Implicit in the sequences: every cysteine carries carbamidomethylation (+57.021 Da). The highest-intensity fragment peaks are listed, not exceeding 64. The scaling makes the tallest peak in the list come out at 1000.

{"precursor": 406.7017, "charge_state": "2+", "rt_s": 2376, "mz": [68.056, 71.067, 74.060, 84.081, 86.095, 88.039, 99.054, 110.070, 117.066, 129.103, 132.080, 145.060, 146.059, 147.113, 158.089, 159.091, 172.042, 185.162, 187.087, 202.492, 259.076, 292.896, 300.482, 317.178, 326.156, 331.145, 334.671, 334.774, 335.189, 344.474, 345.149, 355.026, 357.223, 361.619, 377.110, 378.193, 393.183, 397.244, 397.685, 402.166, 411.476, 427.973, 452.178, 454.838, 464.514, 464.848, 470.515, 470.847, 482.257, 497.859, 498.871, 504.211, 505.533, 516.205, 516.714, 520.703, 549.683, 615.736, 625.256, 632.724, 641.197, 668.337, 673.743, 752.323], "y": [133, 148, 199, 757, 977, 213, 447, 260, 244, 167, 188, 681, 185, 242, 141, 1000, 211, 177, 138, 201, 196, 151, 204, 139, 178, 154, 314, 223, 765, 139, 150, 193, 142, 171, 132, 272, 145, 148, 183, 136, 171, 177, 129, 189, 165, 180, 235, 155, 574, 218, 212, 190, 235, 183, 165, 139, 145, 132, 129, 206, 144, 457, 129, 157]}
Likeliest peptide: GSWFTSK - 95%
Error: +2.9 ppm | Share of listed intensity explained: 39% | Backbone bonds with an ion: 5 of 6 | Protein match: Oxidoreductase (HFX_2703, I3R821) | Taxon: Haloferax mediterranei
Fragment annotation:
Imm-W: 159.09
y3: 335.19
Imm-K-NH3: 84.08
b2: 145.06
y4: 482.26
y5: 668.34
y5++: 334.67
y6++: 378.19
a2: 117.07
y1: 147.11
Imm-T: 74.06
y5-NH3++: 326.16
y1-H2O: 129.10
b3: 331.15
y3-H2O: 317.18

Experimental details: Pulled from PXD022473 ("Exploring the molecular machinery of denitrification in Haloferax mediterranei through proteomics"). Species: Haloferax mediterranei ATCC 33500. Recorded for this sample: strain: R-4 (ATCC 33500); material: membrane fraction (detergent micelles); genotype: wild type; treatment: anaerobic with 50 mM nitrate (denitrifying); time: 6 days anaerobic incubation; medium: 20% salt water with 0.5% yeast extract; extract: Triton X-100 solubilised membrane proteins; method: reversed-phase peptide LC, positive ESI QTOF, Auto MS/MS. Digested with trypsin. Fragmentation mode: CID.